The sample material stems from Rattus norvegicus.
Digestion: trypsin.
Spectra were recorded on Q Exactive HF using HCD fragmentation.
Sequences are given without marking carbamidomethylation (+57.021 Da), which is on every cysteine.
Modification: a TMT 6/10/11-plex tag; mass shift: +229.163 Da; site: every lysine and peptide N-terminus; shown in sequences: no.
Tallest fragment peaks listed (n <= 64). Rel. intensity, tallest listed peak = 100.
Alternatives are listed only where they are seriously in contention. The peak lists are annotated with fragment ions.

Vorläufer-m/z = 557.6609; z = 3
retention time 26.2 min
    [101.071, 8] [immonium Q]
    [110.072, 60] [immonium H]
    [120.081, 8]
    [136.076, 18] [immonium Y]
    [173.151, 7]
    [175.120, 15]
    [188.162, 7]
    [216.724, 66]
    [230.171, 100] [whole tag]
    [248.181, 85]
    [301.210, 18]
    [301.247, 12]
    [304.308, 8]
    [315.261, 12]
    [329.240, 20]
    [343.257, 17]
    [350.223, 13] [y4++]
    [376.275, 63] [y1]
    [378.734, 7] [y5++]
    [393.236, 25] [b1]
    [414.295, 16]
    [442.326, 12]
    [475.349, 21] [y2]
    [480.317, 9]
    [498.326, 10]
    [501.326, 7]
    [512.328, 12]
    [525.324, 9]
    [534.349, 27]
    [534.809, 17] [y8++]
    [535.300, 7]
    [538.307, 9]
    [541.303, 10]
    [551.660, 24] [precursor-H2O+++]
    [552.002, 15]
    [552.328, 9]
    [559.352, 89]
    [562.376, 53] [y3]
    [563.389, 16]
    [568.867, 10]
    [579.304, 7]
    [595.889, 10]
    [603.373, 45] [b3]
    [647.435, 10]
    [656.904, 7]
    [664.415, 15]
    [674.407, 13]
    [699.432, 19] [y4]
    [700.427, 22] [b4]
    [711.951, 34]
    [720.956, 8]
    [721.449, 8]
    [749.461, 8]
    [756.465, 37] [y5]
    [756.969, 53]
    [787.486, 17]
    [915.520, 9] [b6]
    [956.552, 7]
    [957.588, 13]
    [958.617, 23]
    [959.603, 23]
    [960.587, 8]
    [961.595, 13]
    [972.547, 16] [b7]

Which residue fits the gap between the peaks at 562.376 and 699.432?
The observed gap, 137.056, agrees with the residue mass of histidine (H), 137.059.

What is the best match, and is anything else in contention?
1. YPLPSQGHSVK	99%

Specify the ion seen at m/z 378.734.
You are looking at y5++ at m/z 378.734, which corresponds to the last 5 residues (GHSVK), charge 2+.

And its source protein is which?
Sphingomyelin phosphodiesterase (Smpd1, Q5XIA6), residues 58 to 68.

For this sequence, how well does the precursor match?
Referenced to the computed m/z of 557.6592, the error is +3.1 ppm.

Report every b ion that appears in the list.
b1, b3, b4, b6 and b7.